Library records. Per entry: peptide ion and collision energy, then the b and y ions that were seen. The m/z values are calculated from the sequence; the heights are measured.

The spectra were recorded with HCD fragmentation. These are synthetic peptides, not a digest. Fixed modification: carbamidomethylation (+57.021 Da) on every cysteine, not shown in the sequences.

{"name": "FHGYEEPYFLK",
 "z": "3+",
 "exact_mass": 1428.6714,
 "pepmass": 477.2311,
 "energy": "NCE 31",
 "mz_values": [1170.489,1023.421,860.357,796.424,763.305,667.381,634.262,570.329,505.219,430.682,407.265,382.156,342.156,334.194,317.635,285.135,260.197,204.136,147.113],
 "intensity_values": [6,12,5,27,284,999,620,512,356,18,558,11,532,761,43,760,352,15,307],
 "assignment": ["b9","b8","b7","y6","b6","y5","b5","y4","b4","b7++","y3","b6++","b3","y5++","b5++","b2","y2","y3++","y1"]}

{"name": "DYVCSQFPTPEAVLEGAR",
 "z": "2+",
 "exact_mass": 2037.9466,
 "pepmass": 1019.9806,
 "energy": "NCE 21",
 "mz_values": [1661.795,1501.765,1494.657,1414.733,1286.674,1139.605,1098.456,1042.553,941.505,900.356,880.935,831.401,753.287,715.410,644.373,625.229,545.304,538.197,432.220,378.166,303.178,279.098,175.119],
 "intensity_values": [37,83,47,43,325,999,45,29,173,508,84,156,130,53,34,49,117,79,62,62,75,47,54],
 "assignment": ["y15","y14","b13","y13","y12","y11","b9","y10","y9","b7","y16++","y15++","b6","y7","y6","b5","y5","b4","y4","b3","y3","b2","y1"]}

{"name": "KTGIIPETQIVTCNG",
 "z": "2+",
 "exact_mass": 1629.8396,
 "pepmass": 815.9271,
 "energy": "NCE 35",
 "mz_values": [1180.694,1081.625,968.541,840.483,739.435,641.374,550.229,513.340,451.161,400.255,350.113,230.150,190.082],
 "intensity_values": [172,341,708,130,178,67,56,999,290,366,497,123,245],
 "assignment": ["b11","b10","b9","b8","b7","b12++","y5","b5","y4","b4","y3","b2","y2"]}

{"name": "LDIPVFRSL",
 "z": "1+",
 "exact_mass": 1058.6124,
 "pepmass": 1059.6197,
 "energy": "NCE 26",
 "mz_values": [946.536,841.493,831.509,718.425,538.324],
 "intensity_values": [37,33,999,38,14],
 "assignment": ["y8","b7","y7","y6","b5"]}